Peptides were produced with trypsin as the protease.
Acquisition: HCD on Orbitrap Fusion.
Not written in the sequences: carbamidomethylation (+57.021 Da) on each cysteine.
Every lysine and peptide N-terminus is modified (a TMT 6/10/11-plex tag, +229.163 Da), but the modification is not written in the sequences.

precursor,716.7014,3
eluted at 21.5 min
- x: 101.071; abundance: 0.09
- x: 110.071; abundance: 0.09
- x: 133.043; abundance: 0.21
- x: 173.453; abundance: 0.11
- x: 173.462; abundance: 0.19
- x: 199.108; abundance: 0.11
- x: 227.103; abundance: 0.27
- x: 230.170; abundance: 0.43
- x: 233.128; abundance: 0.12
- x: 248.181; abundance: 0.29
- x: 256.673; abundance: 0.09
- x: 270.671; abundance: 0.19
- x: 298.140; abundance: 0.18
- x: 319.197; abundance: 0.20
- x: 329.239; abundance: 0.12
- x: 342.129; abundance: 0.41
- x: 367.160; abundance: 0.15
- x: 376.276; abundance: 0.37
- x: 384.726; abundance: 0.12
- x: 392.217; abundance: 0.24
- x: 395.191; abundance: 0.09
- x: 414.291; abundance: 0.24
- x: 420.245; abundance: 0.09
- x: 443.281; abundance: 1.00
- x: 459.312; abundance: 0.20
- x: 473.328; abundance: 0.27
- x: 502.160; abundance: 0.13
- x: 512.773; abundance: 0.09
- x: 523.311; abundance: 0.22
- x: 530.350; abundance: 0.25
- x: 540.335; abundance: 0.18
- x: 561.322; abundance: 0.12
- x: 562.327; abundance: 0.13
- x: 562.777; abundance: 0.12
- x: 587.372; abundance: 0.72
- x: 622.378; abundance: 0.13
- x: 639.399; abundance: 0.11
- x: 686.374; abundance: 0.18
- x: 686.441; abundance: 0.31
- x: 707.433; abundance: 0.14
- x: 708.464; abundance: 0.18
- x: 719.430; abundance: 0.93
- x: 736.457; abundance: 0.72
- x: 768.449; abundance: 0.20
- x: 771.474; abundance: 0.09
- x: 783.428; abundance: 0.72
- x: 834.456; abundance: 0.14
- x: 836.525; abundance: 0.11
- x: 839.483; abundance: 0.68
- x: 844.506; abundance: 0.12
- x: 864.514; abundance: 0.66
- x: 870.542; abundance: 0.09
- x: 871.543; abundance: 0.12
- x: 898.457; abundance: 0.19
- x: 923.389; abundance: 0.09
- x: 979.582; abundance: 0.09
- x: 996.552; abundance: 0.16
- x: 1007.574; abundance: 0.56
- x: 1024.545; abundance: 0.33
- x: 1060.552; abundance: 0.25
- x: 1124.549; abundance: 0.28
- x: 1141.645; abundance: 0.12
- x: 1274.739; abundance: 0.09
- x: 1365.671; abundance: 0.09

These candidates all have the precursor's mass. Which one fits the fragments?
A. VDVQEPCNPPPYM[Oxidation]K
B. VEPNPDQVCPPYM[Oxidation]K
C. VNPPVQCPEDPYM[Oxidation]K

VNPPVQCPEDPYM[Oxidation]K (C).

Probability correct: 0.99
Ion assignments:
m/z 101.071: imm. Q
m/z 133.043: imm. C(cam)
m/z 199.108: int PE-CO
m/z 227.103: int PE
m/z 230.170: tag ion
m/z 329.239: b1
m/z 342.129: int PED
m/z 376.276: y1
m/z 392.217: y4^2+
m/z 443.281: b2
m/z 459.312: y2-CH4SO
m/z 502.160: int CPED
m/z 523.311: y2
m/z 540.335: b3
m/z 562.777: y7^2+
m/z 622.378: y3-CH4SO
m/z 686.374: y3
m/z 708.464: a5
m/z 719.430: b5-NH3
m/z 736.457: b5
m/z 783.428: y4
m/z 834.456: y5-CH4SO
m/z 836.525: a6
m/z 864.514: b6
m/z 898.457: y5
m/z 996.552: a7
m/z 1024.545: b7
m/z 1060.552: y7-CH4SO
m/z 1124.549: y7
m/z 1365.671: b10
Looks chimeric with: ALPQEAPAPEASAVGGPK/3 at m/z 716.74, with b2 414.291, y2 473.328, y3 530.350, y4 587.372, b4 639.399, y5 686.441, b5 768.449, b6 839.483, y7 844.506, b8 1007.574, y10 1141.645